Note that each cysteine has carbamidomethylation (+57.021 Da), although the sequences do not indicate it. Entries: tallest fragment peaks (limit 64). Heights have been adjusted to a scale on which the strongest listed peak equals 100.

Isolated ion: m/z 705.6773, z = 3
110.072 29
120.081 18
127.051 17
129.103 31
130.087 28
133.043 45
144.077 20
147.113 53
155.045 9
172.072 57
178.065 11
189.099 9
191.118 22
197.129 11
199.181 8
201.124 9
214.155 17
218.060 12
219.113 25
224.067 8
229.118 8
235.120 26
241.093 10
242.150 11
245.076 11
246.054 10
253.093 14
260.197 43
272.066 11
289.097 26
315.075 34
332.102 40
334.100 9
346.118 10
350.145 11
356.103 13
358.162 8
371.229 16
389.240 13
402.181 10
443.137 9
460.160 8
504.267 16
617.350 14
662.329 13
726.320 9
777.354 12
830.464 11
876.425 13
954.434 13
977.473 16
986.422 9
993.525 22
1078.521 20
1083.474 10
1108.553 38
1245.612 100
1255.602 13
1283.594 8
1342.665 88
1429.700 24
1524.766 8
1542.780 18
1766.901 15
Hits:
* NGCQILSPHDYNVLDEIK, near certain, 99%
Modified residues: only the fixed ones
Molecular formula: C91H143N25O31S
Precursor mass error: -0.1 ppm
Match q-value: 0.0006
Precursor neutral mass: 2114.010 Da
Residues whose order the peaks leave open: N1-G2, N12-V13
Explained peaks: 147.11 y1 +K, 260.20 y2 +I, 389.24 y3 +E, 504.27 y4 +D, 617.35 y5 +L, 830.46 y7 +NV, 993.53 y8 +Y, 1108.55 y9 +D, 1245.61 y10 +H, 1342.67 y11 +P, 1429.70 y12 +S, 1542.78 y13 +L, 172.07 b2 +NG, 332.10 b3 +C, 460.16 b4 +Q, 129.10 y1-H2O, 130.09 y1-NH3, 371.23 y3-H2O, 1524.77 y13-H2O, 1766.90 y15-NH3, 155.05 b2-NH3, 315.08 b3-NH3, 443.14 b4-NH3, 144.08 a2, 201.12 LS internal, 214.16 QI-CO internal, 218.06 GC internal, 229.12 LD internal, 235.12 PH internal, 242.15 QI internal, 245.08 DE internal, 253.09 HD internal, 289.10 CQ internal, 346.12 GCQ internal, 350.15 PHD internal, 358.16 LDE internal, 402.18 CQI internal, 726.32 PHDYNV internal, 110.07 imm. H, 133.04 imm. C(cam)

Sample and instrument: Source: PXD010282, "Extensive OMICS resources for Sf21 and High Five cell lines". Species in the dataset: Spodoptera frugiperda and Trichoplusia ni. Sample details: strain: Sf21; material: cells; extract: tryptic peptides, high pH reversed-phase prefractionated; method: MaxQuant Andromeda peak list, HCD FTMS. The peptides result from digestion with trypsin. The software merged each recognised isotope cluster into one peak at charge 1.